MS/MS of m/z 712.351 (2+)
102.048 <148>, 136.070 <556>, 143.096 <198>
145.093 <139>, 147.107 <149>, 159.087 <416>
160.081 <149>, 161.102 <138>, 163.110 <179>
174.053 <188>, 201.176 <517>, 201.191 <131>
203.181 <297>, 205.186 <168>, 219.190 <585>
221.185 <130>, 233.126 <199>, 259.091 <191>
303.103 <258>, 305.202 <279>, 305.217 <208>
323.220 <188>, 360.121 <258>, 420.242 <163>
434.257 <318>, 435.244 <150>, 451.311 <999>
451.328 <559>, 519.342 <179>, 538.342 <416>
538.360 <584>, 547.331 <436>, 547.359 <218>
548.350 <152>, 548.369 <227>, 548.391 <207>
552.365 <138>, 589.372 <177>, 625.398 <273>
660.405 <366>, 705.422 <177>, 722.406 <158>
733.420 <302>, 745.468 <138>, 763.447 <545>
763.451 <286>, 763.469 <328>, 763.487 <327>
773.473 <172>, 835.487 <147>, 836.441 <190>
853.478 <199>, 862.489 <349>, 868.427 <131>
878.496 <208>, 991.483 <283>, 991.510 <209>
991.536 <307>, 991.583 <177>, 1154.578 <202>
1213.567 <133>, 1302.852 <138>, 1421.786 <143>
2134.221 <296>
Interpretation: (ac)-MEGWDPNTK(itraq8)
Est. probability: 90%
Molecular formula: C55[13C]7H94N15[15N]O20S; Theoretical neutral mass: 1422.6756 Da; Cleavages seen: 6 of 8; Source protein: Ubiquitin-fold modifier-conjugating enzyme 1 (Ahy_A07g033334, A0A445C905); Species: Arachis hypogaea
Labelled peaks:
451.311  y1 +K(itraq8)
552.365  y2 +T
763.469  y4 +PN
878.496  y5 +D
303.103  b2 +(ac)-ME
360.121  b3 +G

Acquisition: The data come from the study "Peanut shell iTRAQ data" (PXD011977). The sample was taken from Arachis hypogaea. Conditions of this sample: run type: fraction series; material: shell; extract: high-pH reversed-phase peptide fraction; itraq channels: mixed treatment conditions. Proteins were proteolysed with trypsin. The instrument in this experiment was TripleTOF 5600.